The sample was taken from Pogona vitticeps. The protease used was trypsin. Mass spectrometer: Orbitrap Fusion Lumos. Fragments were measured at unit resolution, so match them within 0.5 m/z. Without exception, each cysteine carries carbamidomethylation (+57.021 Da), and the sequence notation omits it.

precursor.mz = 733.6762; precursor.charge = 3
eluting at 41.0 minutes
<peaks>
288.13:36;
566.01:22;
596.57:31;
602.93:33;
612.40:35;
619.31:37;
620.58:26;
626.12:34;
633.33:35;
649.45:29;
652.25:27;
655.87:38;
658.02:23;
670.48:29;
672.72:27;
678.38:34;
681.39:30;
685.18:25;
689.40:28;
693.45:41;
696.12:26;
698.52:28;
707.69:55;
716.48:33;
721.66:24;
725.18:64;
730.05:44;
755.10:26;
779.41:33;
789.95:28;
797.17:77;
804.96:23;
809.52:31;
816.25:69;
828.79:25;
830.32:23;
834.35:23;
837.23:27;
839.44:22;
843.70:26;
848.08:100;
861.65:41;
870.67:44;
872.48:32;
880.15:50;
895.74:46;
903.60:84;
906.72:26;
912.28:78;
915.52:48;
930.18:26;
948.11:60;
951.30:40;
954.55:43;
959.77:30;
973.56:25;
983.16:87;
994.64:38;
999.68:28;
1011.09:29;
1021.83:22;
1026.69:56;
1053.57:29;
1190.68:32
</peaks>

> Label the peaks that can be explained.
612.40,y6
954.55,y8
1053.57,y9
1190.68,y10
797.17,y14^2+
848.08,y15^2+
912.28,y16^2+
983.16,y18^2+
655.87,y18^3+
1026.69,y19^2+
716.48,b13^2+

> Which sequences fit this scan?
FSAAQTGM(ox)QAHVWRPGSSQH
Probability: 0.99

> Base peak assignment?
m/z 848.08: y15^2+, the last 15 residues (TGMQAHVWRPGSSQH), charge 2+.

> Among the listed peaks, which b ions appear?
b13.